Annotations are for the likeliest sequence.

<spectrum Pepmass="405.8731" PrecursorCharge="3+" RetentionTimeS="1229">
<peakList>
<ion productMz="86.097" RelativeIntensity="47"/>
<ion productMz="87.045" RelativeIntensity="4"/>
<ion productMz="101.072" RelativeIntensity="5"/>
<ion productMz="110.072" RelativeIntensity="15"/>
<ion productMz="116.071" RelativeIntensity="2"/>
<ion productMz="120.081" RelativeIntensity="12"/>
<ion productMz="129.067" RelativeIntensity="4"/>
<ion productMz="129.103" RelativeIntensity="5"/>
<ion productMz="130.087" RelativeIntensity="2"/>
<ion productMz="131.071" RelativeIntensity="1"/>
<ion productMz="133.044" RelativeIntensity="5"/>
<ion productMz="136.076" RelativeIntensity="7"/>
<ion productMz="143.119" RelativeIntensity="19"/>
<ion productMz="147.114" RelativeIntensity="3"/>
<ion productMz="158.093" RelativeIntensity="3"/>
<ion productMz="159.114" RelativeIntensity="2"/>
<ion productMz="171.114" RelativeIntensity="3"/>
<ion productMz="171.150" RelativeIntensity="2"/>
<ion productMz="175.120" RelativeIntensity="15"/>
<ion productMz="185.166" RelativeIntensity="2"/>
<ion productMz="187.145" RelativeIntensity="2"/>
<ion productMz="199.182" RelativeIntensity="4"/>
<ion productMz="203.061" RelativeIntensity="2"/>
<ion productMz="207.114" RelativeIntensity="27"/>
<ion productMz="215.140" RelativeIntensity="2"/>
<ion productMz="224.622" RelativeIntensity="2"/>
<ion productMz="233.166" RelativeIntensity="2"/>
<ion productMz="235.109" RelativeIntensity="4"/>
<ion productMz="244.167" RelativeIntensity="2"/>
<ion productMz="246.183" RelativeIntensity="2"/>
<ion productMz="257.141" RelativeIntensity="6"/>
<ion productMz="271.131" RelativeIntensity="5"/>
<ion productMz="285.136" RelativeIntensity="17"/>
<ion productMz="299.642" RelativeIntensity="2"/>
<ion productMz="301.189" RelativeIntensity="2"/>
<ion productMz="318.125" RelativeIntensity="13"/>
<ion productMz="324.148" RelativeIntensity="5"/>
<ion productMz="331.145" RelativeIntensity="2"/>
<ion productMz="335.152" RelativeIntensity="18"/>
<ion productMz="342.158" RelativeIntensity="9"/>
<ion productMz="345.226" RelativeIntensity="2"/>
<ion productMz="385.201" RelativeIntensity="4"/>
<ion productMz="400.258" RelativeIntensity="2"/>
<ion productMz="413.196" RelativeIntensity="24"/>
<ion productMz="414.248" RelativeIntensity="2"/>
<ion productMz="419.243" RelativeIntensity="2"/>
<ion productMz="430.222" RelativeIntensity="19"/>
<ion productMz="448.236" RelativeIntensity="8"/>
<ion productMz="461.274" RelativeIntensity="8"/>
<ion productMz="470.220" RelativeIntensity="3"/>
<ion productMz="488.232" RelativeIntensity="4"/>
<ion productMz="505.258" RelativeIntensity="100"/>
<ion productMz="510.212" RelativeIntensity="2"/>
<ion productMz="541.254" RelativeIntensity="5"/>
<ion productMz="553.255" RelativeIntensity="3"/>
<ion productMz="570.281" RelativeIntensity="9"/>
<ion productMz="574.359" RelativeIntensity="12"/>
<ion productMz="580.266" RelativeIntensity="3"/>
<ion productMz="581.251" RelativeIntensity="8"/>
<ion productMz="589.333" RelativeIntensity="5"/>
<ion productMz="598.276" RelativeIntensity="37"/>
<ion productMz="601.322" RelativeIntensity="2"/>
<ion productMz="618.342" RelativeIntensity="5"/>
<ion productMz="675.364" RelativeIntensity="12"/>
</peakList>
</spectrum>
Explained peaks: {"175.120": "y1+", "335.152": "y2+", "448.236": "y3+", "224.622": "y3++", "505.258": "y4+", "618.342": "y5+", "675.364": "y6+", "285.136": "b2+", "342.158": "b3+", "413.196": "b4+", "541.254": "b5+", "271.131": "b5++", "598.276": "b6+", "299.642": "b6++", "158.093": "y1-NH3+", "318.125": "y2-NH3+", "430.222": "y3-H2O+", "488.232": "y4-NH3+", "324.148": "b3-H2O+", "580.266": "b6-H2O+", "581.251": "b6-NH3+", "257.141": "a2+", "385.201": "a4+", "570.281": "a6+", "129.067": "internal GA", "143.119": "internal GI-CO", "171.114": "internal GI", "331.145": "internal GLC(+57.02)", "86.097": "imm. L/I", "101.072": "imm. Q", "110.072": "imm. H", "120.081": "imm. F", "133.044": "imm. C(cam)"}
ID: HFGAQGIGLC(+57.02)R (confident, 99%)
Molecular formula: C52H82N18O14S | Calculated monoisotopic mass: 1214.5979 Da | Bond coverage: 9 of 10 | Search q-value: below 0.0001 | Residues the ladder does not order: H1-F2

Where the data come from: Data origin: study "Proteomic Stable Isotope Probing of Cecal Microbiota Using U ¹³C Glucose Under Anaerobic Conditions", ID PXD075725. Recorded for this sample: organism: mouse cecal microbiota; treatment: 100% U-13C glucose labelling; medium: deoxygenated M9 medium with 0.3 g/L sodium thioglycolate; setting: anaerobic incubation. Enzyme: trypsin. MS instrument: Orbitrap Fusion Lumos | fragmentation: HCD.